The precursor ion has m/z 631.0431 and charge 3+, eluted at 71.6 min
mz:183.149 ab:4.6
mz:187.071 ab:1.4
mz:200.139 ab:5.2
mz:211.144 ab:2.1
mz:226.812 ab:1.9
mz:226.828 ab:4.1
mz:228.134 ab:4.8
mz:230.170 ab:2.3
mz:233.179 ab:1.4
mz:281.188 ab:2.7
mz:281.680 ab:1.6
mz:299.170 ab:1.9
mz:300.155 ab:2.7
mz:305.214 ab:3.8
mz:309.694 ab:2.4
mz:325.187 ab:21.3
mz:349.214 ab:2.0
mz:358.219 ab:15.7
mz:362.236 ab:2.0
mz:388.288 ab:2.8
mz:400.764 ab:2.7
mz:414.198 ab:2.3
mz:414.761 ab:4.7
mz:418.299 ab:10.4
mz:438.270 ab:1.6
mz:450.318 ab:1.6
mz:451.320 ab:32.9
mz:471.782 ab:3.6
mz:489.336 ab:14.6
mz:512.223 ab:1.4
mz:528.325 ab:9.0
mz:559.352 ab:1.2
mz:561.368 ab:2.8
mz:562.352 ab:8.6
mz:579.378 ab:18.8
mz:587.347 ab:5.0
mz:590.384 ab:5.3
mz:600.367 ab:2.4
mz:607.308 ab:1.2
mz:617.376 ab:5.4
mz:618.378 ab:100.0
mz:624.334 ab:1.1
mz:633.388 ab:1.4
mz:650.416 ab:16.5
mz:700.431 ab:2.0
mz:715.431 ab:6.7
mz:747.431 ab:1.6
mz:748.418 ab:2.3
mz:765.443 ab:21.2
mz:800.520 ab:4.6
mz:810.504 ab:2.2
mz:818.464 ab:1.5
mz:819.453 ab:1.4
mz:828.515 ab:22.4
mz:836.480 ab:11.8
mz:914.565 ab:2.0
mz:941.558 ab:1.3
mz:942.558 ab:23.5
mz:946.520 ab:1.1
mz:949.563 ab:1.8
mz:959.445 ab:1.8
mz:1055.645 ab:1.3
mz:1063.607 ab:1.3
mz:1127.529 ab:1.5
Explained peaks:
* 451.320 = y(1) +K[TMTpro]
* 579.378 = y(2) +Q
* 650.416 = y(3) +A
* 765.443 = y(4) +D
* 836.480 = y(5) +A
* 949.563 = y(6) +L
* 1063.607 = y(7) +N
* 418.299 = b(1) +[TMTpro]-L
* 489.336 = b(2) +A
* 618.378 = b(3) +E
* 715.431 = b(4) +P
* 828.515 = b(5) +I
* 942.558 = b(6) +N
* 1055.645 = b(7) +L
* 561.368 = y(2)-H2O
* 562.352 = y(2)-NH3
* 281.680 = y(2)-NH3(2+)
* 633.388 = y(3)-NH3
* 747.431 = y(4)-H2O
* 748.418 = y(4)-NH3
* 818.464 = y(5)-H2O
* 819.453 = y(5)-NH3
* 600.367 = b(3)-H2O
* 810.504 = b(5)-H2O
* 590.384 = a(3)
* 800.520 = a(5)
* 914.565 = a(6)
* 183.149 = PI-CO internal
* 187.071 = AD internal
* 200.139 = IN-CO internal
* 211.144 = PI internal
* 228.134 = IN internal
* 299.170 = NLA internal
* 300.155 = LAD internal
* 325.187 = PIN internal
* 414.198 = NLAD internal
* 438.270 = PINL internal
* 624.334 = PINLAD internal
* 305.214 = tag ion
Hits:
1) [TMTpro]-LAEPINLADAQK[TMTpro] - secure, 99%
Monoisotopic mass: 1890.1072 Da; Mass error: +0.2 ppm; Bonds covered: 11 of 11

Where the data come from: Proteins were digested with trypsin. The experiment used Orbitrap Fusion Lumos as its mass spectrometer.